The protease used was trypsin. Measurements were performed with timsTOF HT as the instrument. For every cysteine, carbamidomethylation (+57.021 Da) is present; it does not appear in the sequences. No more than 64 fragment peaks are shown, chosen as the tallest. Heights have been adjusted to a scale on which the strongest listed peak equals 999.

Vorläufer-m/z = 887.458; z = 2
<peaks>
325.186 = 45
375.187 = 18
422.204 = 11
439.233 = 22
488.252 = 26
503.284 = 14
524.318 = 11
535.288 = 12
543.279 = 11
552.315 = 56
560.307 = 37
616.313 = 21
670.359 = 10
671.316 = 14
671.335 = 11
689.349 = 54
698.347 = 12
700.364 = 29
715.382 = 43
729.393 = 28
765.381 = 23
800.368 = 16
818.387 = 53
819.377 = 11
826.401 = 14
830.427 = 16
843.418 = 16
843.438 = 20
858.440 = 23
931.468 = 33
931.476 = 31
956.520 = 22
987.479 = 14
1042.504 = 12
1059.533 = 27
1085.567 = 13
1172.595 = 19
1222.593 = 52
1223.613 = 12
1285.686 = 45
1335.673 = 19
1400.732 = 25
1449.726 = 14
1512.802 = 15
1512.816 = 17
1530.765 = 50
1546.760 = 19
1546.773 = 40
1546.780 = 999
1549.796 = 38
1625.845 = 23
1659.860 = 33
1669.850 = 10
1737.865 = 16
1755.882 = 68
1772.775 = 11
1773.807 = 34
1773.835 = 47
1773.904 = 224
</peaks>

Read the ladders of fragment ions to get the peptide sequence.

The precursor ion at m/z 887.458 carries charge 2+, so its neutral mass is 1772.901 Da.

y series, read from the C-terminus, beginning at water plus a proton (19.018):
y? 375.187: +356.169 = an unresolved gap
y? 503.284: +128.097 = K
y? 560.307: +57.023 = G
y? 689.349: +129.042 = E
y? 818.387: +129.038 = E
y? 931.476: +113.089 = L/I
y? 1059.533: +128.057 = Q
y? 1222.593: +163.060 = Y
y? 1335.673: +113.080 = L/I
y? 1449.726: +114.053 = N
y? 1546.773: +97.047 = P
y? 1659.860: +113.087 = L/I
End of the y ladder to MH+: 114.05 = N

Reading the b ions from the N-terminus, with a proton (1.007) as the start:
b? 325.186: +324.179 = an unresolved gap
b? 439.233: +114.047 = N
b? 552.315: +113.082 = L/I
b? 715.382: +163.067 = Y
b? 843.438: +128.056 = Q
b? 956.520: +113.082 = L/I
b? 1085.567: +129.047 = E
b? 1512.802: +427.235 = an unresolved gap
How far from the last b ion to MH+ minus water? 243.10 = tentatively D + Q, or E + N, or G + W, order unknown

The complement of y 375.187 lies 113.07 from b 1512.802: L/I

Combined: NLPNLYQLEEGKL[243.10 Da]. These steps give only the mass of each gap. L is written for L/I.

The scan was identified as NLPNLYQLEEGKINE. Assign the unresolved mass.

243.10: NE, 243.086 by calculation
The peptide's calculated mass is 1772.894 Da.

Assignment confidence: 99%
Peak identities: 1773.904 (p), 552.315 (b5), 689.349 (y6), 818.387 (y7), 1222.593 (y10), 325.186 (b3), 715.382 (b6), 1546.773 (y13), 560.307 (y5), 1659.860 (y14), 931.476 (y8), 700.364 (b12^2), 729.393 (PNLYQL internal), 1059.533 (y9), 488.252 (PNLY internal), 765.381 (y13-NH3^2), 956.520 (b8), 439.233 (b4), 616.313 (PNLYQ internal), 843.438 (b7), 1335.673 (y11), 375.187 (y3), 830.427 (y14^2), 800.368 (y7-H2O), 1512.802 (b13), 1449.726 (y12), 826.401 (b7-NH3), 503.284 (y4), 1085.567 (b9), 698.347 (b6-NH3), 535.288 (b5-NH3), 1042.504 (y9-NH3), 543.279 (y5-NH3), 524.318 (a5), 671.335 (y6-H2O), 422.204 (b4-NH3)